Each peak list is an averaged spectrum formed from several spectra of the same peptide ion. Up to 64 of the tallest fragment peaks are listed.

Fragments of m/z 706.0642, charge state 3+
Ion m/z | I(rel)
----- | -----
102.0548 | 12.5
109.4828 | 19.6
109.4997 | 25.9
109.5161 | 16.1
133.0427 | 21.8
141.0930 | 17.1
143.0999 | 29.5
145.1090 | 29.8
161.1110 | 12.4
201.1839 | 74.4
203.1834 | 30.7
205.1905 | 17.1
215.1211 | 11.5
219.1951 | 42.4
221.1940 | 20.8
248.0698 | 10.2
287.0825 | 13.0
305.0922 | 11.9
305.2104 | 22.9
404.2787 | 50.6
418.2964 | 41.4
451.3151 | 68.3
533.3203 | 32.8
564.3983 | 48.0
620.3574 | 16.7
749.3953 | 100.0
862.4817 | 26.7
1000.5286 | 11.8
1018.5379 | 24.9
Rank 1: (itraq8)-VESELSSVC(cam)SGILK(itraq8)
Estimated confidence: confident, 99%
Molecular formula: C77[13C]14H158N22[15N]2O30S | Monoisotopic mass: 2115.1707 Da | Cleavages seen: 7 of 13 | Protein's organism: Arabidopsis thaliana | Order taken from the database: S6-I12
Fragment assignments:
102.0548,imm(E)
133.0427,imm(C(cam))
248.0698,int. C(cam)S
287.0825,int. C(cam)SG-H2O
305.0922,int. C(cam)SG
305.2104,intact tag
404.2787,b1
451.3151,y1
533.3203,b2
564.3983,y2
620.3574,b3
749.3953,b4
862.4817,b5
1018.5379,b7-H2O

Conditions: The sample comes from Arabidopsis thaliana. Fragmentation technique: HCD.